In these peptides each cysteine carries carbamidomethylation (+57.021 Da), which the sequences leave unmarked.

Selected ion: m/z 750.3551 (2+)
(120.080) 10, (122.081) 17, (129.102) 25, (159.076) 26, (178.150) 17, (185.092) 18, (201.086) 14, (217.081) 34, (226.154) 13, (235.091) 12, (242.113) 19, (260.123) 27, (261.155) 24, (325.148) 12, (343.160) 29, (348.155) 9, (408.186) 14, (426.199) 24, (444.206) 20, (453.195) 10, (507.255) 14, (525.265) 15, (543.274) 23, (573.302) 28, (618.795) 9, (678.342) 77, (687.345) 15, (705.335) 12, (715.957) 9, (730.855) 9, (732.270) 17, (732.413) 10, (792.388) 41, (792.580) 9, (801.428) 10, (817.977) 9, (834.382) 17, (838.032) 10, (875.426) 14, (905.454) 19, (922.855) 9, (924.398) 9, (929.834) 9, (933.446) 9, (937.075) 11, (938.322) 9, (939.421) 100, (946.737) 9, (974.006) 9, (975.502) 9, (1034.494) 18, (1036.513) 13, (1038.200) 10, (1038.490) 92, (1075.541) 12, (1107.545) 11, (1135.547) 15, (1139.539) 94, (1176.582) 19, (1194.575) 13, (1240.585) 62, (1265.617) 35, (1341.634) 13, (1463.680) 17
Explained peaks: F immonium 120.080; b2 159.076; AE internal 201.086; y2-H2O 217.081; PK internal 226.154; y2 235.091; b3-H2O 242.113; b3 260.123; b4-H2O 343.160; TVM(+15.99) internal 348.155; b5-H2O 444.206; y4 453.195; b6-H2O 543.274; PKFAE internal 573.302; y6 678.342; y7 792.388; y8-CH4SO 875.426; y8 939.421; y9 1038.490; y10-CH4SO 1075.541; y10 1139.539; y11-CH4SO 1176.582; b11 1194.575; y11 1240.585; b12 1265.617; y12 1341.634
Match: SATTTVM(+15.99)NPKFAES (confident, 99%)
Mods: oxidation on M7 | Calculated mass: 1498.6974 Da | Error: -1.1 ppm | Share of listed intensity explained: 63% | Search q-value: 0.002 | Protein: Integrin beta-2 (ITGB2, P05107) | Measured neutral mass: 1498.696 Da | Order not fixed by the main ion series: S1-A2, P9-K10, E13-S14

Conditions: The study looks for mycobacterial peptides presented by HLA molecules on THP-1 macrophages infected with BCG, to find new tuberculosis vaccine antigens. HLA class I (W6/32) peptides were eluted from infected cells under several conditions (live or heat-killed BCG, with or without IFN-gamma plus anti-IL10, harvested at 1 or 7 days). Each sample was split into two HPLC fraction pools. The experiment did not involve protease digestion of the sample. Acquisition instrument: Orbitrap Fusion Lumos.